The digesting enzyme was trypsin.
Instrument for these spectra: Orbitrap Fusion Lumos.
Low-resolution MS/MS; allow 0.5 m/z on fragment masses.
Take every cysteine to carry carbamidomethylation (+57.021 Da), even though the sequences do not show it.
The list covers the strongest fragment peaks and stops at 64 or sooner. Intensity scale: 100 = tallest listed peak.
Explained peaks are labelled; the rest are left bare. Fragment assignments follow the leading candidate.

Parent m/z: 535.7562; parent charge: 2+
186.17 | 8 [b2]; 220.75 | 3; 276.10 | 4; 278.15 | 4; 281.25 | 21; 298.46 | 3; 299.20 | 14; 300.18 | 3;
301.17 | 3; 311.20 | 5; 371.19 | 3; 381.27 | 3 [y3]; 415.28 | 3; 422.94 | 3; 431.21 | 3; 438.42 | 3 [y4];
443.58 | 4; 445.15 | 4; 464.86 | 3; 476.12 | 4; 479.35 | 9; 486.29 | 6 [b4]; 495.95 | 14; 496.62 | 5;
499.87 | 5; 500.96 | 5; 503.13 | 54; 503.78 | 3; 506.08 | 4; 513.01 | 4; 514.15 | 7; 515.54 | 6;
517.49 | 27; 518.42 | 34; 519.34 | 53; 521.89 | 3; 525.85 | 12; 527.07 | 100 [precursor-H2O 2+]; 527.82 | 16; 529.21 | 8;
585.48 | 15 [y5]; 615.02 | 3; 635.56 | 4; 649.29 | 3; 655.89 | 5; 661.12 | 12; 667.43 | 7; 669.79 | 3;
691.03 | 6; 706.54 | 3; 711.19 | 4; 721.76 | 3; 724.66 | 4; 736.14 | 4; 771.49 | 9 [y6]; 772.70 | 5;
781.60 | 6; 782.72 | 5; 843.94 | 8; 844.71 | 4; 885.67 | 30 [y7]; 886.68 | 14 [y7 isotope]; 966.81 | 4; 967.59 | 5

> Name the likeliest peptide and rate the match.
- NANWFGYAK (highly likely, 90%)

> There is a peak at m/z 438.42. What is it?
The peak at m/z 438.42 is y4: the last 4 residues (GYAK), charge 1+.